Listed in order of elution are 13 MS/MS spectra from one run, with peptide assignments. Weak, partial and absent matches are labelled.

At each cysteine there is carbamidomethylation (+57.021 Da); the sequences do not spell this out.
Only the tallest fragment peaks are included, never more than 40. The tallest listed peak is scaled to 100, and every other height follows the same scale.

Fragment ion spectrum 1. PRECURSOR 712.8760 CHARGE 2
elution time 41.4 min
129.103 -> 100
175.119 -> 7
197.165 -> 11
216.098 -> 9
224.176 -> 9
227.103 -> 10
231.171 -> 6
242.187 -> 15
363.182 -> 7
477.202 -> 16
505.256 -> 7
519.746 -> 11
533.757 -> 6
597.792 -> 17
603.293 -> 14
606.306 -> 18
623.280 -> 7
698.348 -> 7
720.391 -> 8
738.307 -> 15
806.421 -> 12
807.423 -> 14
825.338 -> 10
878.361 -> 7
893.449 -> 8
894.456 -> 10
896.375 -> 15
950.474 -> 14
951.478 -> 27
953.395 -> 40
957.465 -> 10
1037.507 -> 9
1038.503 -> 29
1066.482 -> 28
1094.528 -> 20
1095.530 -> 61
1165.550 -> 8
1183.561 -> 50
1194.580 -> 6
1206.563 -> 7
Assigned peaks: 231.171: y2+ +LV | 698.348: y7+ | 957.465: y10+ +TGT | 1183.561: y12+ +PE | 242.187: b2+ +KL | 533.757: b10++ | 1194.580: b12+ +AG | 597.792: b12++ | 1165.550: y12-H2O+ | 224.176: b2-H2O+
Ranking:
1) KLPETGTHDSAGLV | strong

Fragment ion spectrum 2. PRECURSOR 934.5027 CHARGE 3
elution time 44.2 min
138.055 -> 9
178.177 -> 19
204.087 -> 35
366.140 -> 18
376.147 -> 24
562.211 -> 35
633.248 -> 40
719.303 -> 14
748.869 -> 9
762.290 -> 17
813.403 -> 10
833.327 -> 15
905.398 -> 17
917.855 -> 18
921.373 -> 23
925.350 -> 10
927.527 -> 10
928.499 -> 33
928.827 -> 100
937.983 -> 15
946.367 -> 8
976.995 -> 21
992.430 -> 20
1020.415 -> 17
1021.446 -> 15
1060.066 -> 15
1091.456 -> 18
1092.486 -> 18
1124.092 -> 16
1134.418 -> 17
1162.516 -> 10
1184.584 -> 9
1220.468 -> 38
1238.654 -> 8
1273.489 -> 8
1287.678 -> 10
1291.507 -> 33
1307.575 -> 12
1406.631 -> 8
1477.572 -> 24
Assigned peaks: 927.527: y8+ | 1060.066: y20++ | 1124.092: y22++ +GA | 1287.678: y25++ +VEV | 937.983: b19++ | 928.499: parent-H2O+++ | 928.827: parent-NH3+++
Ranking:
1) QVVEVGAPVTHKGDESGLAPTTEVKPR | weak

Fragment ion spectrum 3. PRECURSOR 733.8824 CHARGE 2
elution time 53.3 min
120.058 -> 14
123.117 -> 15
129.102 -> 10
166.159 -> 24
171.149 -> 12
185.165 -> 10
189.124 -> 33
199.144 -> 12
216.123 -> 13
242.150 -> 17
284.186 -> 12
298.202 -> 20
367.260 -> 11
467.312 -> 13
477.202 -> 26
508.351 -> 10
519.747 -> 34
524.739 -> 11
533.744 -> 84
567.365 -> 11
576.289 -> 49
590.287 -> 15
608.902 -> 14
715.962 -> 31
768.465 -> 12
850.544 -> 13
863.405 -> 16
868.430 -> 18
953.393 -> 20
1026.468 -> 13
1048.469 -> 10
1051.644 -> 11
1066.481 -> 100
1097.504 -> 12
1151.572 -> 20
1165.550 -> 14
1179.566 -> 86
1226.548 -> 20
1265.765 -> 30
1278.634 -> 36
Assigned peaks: 189.124: y2+ +VA | 1066.481: b11+ | 533.744: b11++ | 1179.566: b12+ +L | 590.287: b12++ | 1278.634: b13+ +V | 1048.469: b11-H2O+ | 524.739: b11-H2O++ | 1151.572: a12+ | 171.149: internal VV-CO | 199.144: internal VV | 242.150: internal AGL
Ranking:
1) LPETGTHDSAGLVVA | weak

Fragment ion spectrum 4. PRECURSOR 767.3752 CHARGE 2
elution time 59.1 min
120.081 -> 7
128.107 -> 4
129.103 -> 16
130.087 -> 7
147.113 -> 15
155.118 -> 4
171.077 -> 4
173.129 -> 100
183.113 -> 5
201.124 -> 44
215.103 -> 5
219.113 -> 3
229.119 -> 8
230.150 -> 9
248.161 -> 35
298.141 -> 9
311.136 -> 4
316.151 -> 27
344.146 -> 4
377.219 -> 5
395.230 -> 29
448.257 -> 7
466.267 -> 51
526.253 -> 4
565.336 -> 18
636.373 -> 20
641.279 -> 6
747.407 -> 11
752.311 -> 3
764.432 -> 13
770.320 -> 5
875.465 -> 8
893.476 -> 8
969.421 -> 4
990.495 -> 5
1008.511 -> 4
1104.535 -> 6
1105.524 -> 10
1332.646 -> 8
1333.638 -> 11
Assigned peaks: 147.113: y1+ +K | 248.161: y2+ +T | 395.230: y3+ +F | 466.267: y4+ +A | 565.336: y5+ +V | 636.373: y6+ +A | 764.432: y7+ +Q | 893.476: y8+ +E | 990.495: y9+ +N[-17.0265] | 1105.524: y10+ +D | 1333.638: y12+ +DL | 201.124: b2+ +TV | 316.151: b3+ +D | 641.279: b6+ +LDN[-17.0265] | 770.320: b7+ +E | 969.421: b9+ +QA | 129.103: y1-H2O+ | 130.087: y1-NH3+ | 230.150: y2-H2O+ | 377.219: y3-H2O+ | 448.257: y4-H2O+ | 747.407: y7-NH3+ | 875.465: y8-H2O+ | 183.113: b2-H2O+ | 298.141: b3-H2O+ | 526.253: b5-H2O+ | 752.311: b7-H2O+ | 173.129: a2+ | 215.103: internal VD | 219.113: internal AF | 229.119: internal DL | 344.146: internal DLD | 120.081: F immonium
Ranking:
1) TVDLDN[-17.0265]EQAVAFTK | moderate

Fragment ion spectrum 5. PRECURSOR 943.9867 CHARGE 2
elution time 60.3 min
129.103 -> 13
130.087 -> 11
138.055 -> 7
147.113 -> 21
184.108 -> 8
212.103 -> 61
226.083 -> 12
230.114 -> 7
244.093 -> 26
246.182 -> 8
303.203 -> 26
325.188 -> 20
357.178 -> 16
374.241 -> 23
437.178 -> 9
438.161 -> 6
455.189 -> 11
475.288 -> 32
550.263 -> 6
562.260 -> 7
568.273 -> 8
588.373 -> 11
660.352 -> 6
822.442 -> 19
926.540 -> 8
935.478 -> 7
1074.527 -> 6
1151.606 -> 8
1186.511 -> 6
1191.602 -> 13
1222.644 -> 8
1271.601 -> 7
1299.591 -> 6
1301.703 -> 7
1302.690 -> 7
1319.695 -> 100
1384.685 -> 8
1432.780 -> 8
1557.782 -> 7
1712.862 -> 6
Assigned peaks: 147.113: y1+ +K | 246.182: y2+ +V | 303.203: y3+ +G | 374.241: y4+ +A | 475.288: y5+ +T | 588.373: y6+ +I | 1151.606: y11+ | 1222.644: y12+ +A | 1319.695: y13+ +P | 660.352: y13++ | 1432.780: y14+ +L | 822.442: y16++ +PN | 244.093: b2+ +EN | 455.189: b4+ +PN | 568.273: b5+ +L | 1186.511: b11+ | 1299.591: b12+ +I | 129.103: y1-H2O+ | 130.087: y1-NH3+ | 226.083: b2-H2O+ | 437.178: b4-H2O+ | 438.161: b4-NH3+ | 550.263: b5-H2O+ | 1271.601: a12+ | 935.478: parent-NH3++ | 184.108: internal NP-CO | 212.103: internal NP | 230.114: internal TAG | 325.188: internal PNL
Ranking:
1) ENPNLPAGQENIITAGVK and a sodium ion in place of a proton (+21.982 Da), position not fixed by the fragments | strong

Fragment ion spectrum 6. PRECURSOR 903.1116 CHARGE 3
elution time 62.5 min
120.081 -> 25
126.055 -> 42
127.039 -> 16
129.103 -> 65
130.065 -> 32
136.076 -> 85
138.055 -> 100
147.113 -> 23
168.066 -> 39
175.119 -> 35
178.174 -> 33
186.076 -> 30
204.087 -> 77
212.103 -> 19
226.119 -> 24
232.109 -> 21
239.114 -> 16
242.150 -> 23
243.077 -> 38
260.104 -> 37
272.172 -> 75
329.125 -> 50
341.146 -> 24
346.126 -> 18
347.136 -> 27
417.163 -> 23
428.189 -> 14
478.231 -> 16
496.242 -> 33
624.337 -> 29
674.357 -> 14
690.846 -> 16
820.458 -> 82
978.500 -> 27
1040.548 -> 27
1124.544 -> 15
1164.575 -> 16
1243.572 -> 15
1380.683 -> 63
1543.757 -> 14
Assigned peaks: 147.113: y1+ +K | 496.242: y4+ +GYE | 624.337: y5+ +K | 820.458: y7+ +PV | 1040.548: y9+ +GY | 1380.683: y12+ +PNE | 690.846: y12++ | 1543.757: y13+ +Y | 260.104: b2+ +GW[+15.9949] | 347.136: b3+ +S | 1164.575: b10+ | 129.103: y1-H2O+ | 478.231: y4-H2O+ | 329.125: b3-H2O+ | 232.109: a2+ | 212.103: internal PN | 242.150: internal LQ | 341.146: internal PNE | 674.357: internal PVKGYE | 136.076: Y immonium
Ranking:
1) GW[+15.9949]SVLQADKYYPNEGYPVKGYEK | weak

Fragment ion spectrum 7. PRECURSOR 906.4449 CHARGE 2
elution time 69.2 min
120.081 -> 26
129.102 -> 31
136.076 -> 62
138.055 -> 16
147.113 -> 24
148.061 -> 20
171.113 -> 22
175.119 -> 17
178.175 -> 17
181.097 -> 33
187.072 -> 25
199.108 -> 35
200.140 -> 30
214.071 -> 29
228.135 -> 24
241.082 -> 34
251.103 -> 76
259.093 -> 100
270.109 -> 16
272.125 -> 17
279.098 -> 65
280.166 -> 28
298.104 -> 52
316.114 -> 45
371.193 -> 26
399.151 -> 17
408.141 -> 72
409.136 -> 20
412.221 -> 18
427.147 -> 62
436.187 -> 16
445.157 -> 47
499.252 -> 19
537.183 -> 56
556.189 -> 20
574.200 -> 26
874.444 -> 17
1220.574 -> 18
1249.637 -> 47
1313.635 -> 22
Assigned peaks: 147.113: y1+ +K | 1313.635: y12+ | 199.108: b2+ +PT | 412.221: b4+ +VN | 499.252: b5+ +S | 1220.574: b12+ | 129.102: y1-H2O+ | 1249.637: y12-CH4SO+ | 181.097: b2-H2O+ | 280.166: b3-H2O+ | 171.113: a2+ | 874.444: parent-CH4SO++
Ranking:
1) PTVNSPGHMDAILNAM[+15.9949]K | moderate
2) PTVNSPGHM[+15.9949]DAILNAMK | very weak

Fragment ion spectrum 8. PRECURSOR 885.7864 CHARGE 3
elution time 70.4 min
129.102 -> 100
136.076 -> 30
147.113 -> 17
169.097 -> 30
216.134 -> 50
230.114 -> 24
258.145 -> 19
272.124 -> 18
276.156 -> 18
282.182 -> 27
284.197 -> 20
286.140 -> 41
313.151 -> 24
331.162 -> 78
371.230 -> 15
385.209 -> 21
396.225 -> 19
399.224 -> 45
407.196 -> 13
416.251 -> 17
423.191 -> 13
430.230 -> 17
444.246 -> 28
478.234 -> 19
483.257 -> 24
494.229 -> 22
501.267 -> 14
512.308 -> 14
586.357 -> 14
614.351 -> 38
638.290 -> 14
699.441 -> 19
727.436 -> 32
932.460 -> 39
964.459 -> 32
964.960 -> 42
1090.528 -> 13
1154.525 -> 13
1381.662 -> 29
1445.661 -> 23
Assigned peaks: 147.113: y1+ +K | 276.156: y2+ +E | 407.196: y3+ +M | 478.234: y4+ +A | 1154.525: y10+ | 1445.661: y13+ +PGH | 964.459: y18++ | 216.134: b2+ +SK | 331.162: b3+ +D | 444.246: b4+ +I | 501.267: b5+ +G | 614.351: b6+ +L | 727.436: b7+ +I | 129.102: y1-H2O+ | 258.145: y2-H2O+ | 1090.528: y10-CH4SO+ | 1381.662: y13-CH4SO+ | 932.460: y18-CH4SO++ | 313.151: b3-H2O+ | 483.257: b5-H2O+ | 416.251: a4+ | 586.357: a6+ | 699.441: a7+ | 169.097: internal PA | 282.182: internal IPA | 284.197: internal IGL | 286.140: internal DIG | 396.225: internal PAIN | 399.224: internal DIGL | 964.960: y18++ iso1
Ranking:
1) SKDIGLIPAINSPGHMDAM[+15.9949]LVAMEK with an M+1 precursor | weak
2) SKDIGLIPAINSPGHM[+15.9949]DAMLVAMEK with an M+1 precursor | very weak

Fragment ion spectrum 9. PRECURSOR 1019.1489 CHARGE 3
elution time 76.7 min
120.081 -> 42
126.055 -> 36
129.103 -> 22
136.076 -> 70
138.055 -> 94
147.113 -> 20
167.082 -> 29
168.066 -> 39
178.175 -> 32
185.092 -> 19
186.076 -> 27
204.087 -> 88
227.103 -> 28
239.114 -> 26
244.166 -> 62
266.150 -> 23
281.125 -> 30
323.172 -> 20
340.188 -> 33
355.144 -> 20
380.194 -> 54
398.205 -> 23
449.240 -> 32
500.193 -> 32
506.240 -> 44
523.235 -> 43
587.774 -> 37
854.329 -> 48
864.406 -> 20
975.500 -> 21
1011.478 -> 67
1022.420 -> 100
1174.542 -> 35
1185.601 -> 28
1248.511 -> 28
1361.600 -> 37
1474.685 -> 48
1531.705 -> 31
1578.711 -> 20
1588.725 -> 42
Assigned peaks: 147.113: y1+ +K | 244.166: y2+ +P | 1011.478: b9+ | 506.240: b9++ | 1174.542: b10+ +Y | 587.774: b10++ | 1578.711: b14+ | 129.103: y1-H2O+ | 120.081: F immonium | 136.076: Y immonium
Ranking:
1) RHFANANAEYFAADYESAEQALNEVPK | weak

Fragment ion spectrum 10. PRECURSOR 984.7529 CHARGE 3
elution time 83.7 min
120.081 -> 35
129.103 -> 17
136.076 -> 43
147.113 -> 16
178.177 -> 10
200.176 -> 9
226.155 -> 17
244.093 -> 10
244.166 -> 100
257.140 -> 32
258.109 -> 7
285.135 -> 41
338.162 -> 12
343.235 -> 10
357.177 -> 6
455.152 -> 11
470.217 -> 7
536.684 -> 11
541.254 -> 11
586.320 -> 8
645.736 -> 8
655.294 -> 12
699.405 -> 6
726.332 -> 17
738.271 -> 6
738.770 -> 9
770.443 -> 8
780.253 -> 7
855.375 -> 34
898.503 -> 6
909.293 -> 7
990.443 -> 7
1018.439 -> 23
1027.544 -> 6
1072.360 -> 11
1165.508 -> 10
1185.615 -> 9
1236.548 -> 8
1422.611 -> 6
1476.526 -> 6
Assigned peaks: none
Ranking: not identified

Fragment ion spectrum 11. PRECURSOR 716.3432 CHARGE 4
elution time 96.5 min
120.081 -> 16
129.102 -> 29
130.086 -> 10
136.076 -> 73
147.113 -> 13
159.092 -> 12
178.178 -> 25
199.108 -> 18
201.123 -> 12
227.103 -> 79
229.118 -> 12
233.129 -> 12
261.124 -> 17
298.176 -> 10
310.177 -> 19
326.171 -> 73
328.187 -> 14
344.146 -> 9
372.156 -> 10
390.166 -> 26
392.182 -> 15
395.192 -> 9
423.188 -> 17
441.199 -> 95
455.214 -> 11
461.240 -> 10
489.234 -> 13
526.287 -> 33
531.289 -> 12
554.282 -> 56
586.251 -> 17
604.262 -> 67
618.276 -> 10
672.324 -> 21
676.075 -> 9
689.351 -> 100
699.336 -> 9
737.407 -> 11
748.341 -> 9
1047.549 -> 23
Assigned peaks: 147.113: y1+ +K | 310.177: y2+ +Y | 261.124: b2+ +YP | 390.166: b3+ +E | 489.234: b4+ +V | 604.262: b5+ +D | 129.102: y1-H2O+ | 130.086: y1-NH3+ | 372.156: b3-H2O+ | 586.251: b5-H2O+ | 699.336: b6-H2O+ | 233.129: a2+ | 461.240: a4+ | 298.176: internal PTV | 326.171: internal PEV | 328.187: internal VDL | 344.146: internal EVD | 441.199: internal PEVD | 554.282: internal PEVDL | 136.076: Y immonium | 159.092: W immonium
Ranking:
1) YPEVDLPTVGSMLSIWADRPSAEYK, carrying a calcium ion in place of two protons (+37.947 Da) at an undetermined site | weak

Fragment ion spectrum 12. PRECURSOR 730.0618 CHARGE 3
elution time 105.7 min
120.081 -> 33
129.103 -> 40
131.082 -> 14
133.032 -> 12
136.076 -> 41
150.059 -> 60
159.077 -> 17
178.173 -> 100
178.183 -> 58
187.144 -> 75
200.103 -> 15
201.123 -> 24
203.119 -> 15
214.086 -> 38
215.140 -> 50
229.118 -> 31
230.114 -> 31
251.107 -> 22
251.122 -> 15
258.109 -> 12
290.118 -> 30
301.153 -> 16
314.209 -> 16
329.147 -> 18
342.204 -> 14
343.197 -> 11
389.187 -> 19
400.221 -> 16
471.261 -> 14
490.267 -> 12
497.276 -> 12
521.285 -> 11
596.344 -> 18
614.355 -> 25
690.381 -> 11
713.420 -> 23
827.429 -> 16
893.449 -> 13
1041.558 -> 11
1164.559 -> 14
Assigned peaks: 150.059: y1+ +M | 251.107: y2+ +T | 215.140: b2+ +TL | 314.209: b3+ +V | 614.355: b6+ +NSV | 713.420: b7+ +V | 1041.558: b10+ +AQE | 290.118: y3-H2O+ | 389.187: y4-H2O+ | 497.276: b5-H2O+ | 596.344: b6-H2O+ | 187.144: a2+ | 301.153: internal VNS | 329.147: internal AQE | 342.204: internal IVE | 343.197: internal TQI | 400.221: internal VNSV
Ranking:
1) TLVNSVVAQEAVTQIVEVGTM | strong

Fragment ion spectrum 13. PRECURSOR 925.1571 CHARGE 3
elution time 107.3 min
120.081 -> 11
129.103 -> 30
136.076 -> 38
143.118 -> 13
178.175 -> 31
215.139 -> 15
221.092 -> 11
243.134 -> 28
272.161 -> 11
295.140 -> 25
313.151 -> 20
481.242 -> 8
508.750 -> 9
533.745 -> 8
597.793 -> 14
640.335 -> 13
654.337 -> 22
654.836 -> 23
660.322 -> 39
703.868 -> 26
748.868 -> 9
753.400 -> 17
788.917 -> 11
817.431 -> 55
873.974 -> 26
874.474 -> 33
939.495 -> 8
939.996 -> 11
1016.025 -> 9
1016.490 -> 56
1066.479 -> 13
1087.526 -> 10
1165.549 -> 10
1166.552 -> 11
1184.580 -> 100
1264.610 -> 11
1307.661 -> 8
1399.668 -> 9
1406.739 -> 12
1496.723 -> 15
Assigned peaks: 597.793: b12++ | 1307.661: b13+ +L | 654.337: b13++ | 1406.739: b14+ +V | 703.868: b14++ | 753.400: b15++ +V | 788.917: b16++ +A | 817.431: b17++ +G | 873.974: b18++ +L | 939.495: b19++ +M | 215.139: y2-H2O+ | 272.161: y3-H2O+ | 481.242: b9-H2O++ | 136.076: Y immonium | 654.836: b13++ iso1 | 874.474: b18++ iso1 | 939.996: b19++ iso1
Ranking:
1) KLPETGTHDSAGLVVAGLMSTLAAYGLT | strong

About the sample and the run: Proteins were proteolysed with trypsin. The mass spectrometer used was Orbitrap Fusion Lumos, with HCD as the fragmentation method.